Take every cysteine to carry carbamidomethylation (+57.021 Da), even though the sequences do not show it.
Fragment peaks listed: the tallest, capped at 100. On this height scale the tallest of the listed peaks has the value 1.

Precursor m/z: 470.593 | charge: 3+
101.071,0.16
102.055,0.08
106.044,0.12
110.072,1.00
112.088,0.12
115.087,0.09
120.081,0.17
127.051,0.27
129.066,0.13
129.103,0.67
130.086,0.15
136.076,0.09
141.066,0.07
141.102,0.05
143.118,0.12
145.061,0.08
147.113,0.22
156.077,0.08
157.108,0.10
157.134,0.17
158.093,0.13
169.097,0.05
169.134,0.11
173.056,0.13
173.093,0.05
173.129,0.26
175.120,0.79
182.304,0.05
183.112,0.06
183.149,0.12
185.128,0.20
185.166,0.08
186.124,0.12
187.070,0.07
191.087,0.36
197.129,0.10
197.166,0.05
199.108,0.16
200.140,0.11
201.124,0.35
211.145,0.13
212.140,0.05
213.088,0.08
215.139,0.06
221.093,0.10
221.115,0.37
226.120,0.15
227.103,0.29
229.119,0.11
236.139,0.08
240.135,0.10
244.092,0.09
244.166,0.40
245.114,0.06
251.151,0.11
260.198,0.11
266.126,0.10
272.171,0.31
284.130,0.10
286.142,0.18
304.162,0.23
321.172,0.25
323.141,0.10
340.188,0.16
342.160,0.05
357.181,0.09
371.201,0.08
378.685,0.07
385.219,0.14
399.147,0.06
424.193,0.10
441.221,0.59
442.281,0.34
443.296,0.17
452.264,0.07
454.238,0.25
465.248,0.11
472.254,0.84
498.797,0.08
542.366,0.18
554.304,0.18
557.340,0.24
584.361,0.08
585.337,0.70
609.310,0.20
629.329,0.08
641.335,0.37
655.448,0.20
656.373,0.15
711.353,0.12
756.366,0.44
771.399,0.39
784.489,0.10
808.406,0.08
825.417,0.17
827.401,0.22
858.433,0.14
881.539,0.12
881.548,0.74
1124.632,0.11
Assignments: immonium E at 102.055, y(1)-18 at 129.103, y(1)-17 at 130.086, a(2) at 145.061, y(1) at 147.113, b(2) at 173.056, y(2) at 244.166, b(3) at 286.142, b(4) at 357.181, y(4) at 443.296, y(9)^2 at 498.797, y(5) at 542.366, y(11)-17^2 at 554.304, y(6) at 655.448, y(7) at 784.489, y(8) at 881.548, y(11) at 1124.632
Interpretation: GDLAGDPELVAKPK
Reliability: near certain
Could also be: n/a
Mods: none | Elemental formula: C62H104N16O21 | Monoisotopic mass: 1408.7562 Da | Matched intensity: 20% | Backbone bonds with an ion: 11 of 13 | From protein: Leucine--tRNA ligase (leuS, A0ABY3Z6D1) | Position in protein: 45-58 | Observed mass: 1408.757 Da | Order taken from the database: G1-D2, A11-K12

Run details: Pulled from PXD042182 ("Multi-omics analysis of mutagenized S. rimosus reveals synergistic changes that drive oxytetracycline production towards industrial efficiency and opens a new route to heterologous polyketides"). The sample was obtained from Streptomyces rimosus subsp. rimosus. Experimental condition: material: cells. Proteolytic enzyme: trypsin. Data were collected on Q Exactive HF. Note that fragments of known charge are reported as if singly charged.